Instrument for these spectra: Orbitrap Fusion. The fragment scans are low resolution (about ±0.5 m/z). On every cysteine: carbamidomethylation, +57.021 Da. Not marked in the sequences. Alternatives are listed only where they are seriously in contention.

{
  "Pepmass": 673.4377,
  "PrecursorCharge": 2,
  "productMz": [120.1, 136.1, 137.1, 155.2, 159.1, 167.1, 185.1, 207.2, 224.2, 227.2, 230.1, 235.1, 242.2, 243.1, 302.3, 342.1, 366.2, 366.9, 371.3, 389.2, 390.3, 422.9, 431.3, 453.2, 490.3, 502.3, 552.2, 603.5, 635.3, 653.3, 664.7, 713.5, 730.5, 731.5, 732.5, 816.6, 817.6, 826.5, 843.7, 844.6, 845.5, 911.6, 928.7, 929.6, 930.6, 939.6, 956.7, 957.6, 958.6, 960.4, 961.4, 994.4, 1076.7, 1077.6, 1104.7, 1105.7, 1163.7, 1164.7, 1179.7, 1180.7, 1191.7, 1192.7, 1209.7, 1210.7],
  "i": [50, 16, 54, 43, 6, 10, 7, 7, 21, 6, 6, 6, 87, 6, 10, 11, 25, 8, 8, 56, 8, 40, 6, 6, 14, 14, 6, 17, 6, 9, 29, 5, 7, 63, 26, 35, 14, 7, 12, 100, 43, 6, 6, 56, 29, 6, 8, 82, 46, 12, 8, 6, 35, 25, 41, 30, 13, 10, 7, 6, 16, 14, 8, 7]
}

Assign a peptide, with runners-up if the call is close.
R(+10)PLILQLIFSK(+8) (99%)

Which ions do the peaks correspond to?
y1: 155.2
y2: 242.2
y3: 389.2
y4: 502.3
y10: 1179.7
b4: 490.3
b5: 603.5
b5²⁺: 302.3
b6: 731.5
b6²⁺: 366.2
b7: 844.6
b7²⁺: 422.9
b8: 957.6
b9: 1104.7
b10: 1191.7
y1-H2O: 137.1
y2-H2O: 224.2
y3-H2O: 371.3
b6-H2O: 713.5
b7-H2O: 826.5
b8-H2O: 939.6
prec-H2O²⁺: 664.7
immonium F: 120.1
y3+i: 390.3
b6+i: 732.5
b7+i: 845.5
b8+i: 958.6
b9+i: 1105.7
y10+i: 1180.7
b10+i: 1192.7